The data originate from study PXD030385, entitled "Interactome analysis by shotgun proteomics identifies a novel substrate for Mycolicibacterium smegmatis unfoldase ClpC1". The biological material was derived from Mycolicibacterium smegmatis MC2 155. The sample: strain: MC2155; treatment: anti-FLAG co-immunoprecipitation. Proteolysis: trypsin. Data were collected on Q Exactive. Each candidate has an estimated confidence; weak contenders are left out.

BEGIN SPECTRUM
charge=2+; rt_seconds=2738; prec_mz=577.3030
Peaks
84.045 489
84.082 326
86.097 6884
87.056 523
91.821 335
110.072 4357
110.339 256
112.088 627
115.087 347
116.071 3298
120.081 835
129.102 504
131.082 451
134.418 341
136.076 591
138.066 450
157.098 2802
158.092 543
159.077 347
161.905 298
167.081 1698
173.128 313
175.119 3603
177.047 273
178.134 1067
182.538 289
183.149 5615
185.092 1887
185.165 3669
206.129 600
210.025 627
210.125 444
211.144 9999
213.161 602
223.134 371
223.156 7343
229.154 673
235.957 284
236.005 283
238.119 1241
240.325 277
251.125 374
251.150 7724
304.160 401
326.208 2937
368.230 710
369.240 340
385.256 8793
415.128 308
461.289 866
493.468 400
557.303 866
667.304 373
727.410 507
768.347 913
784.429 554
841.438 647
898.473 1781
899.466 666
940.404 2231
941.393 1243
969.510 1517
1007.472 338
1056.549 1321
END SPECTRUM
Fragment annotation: 385.256 -> y3 | 86.097 -> immonium L/I | 175.119 -> y1 | 157.098 -> a2 | 185.092 -> b2 | 898.473 -> y10 | 167.081 -> b2-H2O | 969.510 -> y11 | 1056.549 -> y12 | 238.119 -> b3-H2O | 557.303 -> y5 | 368.230 -> y3-NH3 | 112.088 -> immonium R-NH3 | 784.429 -> y8 | 158.092 -> y1-NH3 | 727.410 -> y7
Hits:
* PSAGGGGLGDPLR 99%
PTMs: none
Calculated mass: 1152.5887 Da
Mass error: +2.3 ppm
Matched intensity: 35%
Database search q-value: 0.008
Protein: N-methylhydantoinase (MSMEI_3878, I7GB01)
Residues: 527-539
Organism: Mycolicibacterium smegmatis
Precursor neutral mass: 1152.591 Da
Residues the ladder does not order: G7-L8, G9-D10, P11-L12